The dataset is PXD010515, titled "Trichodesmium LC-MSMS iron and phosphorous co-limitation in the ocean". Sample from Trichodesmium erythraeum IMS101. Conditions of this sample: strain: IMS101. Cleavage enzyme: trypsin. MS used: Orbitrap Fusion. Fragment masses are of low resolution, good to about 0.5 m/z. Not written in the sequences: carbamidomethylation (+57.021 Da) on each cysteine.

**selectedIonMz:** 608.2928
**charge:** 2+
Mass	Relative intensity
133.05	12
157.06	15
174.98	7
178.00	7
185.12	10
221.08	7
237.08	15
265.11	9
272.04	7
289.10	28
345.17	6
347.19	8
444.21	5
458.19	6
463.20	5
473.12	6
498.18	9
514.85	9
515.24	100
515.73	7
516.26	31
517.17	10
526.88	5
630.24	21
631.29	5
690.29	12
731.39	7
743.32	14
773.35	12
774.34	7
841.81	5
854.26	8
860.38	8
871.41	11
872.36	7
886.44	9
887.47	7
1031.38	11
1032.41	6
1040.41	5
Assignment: ALCQLDPENR
Confidence: 99%
Precursor mass error: -0.3 ppm; Cleavages seen: 7 of 9; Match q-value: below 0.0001; Protein match: Small ribosomal subunit protein uS9 (rpsI, Q110D5); Protein positions: 92-101; Neutral mass: 1214.571 Da
Ions assigned:
174.98 y1
289.10 y2
515.24 y4
630.24 y5
743.32 y6
871.41 y7
1031.38 y8
185.12 b2
345.17 b3
473.12 b4
272.04 y2-NH3
498.18 y4-NH3
854.26 y7-NH3
157.06 a2 or y1-H2O
631.29 y5+i
872.36 y7+i
1032.41 y8+i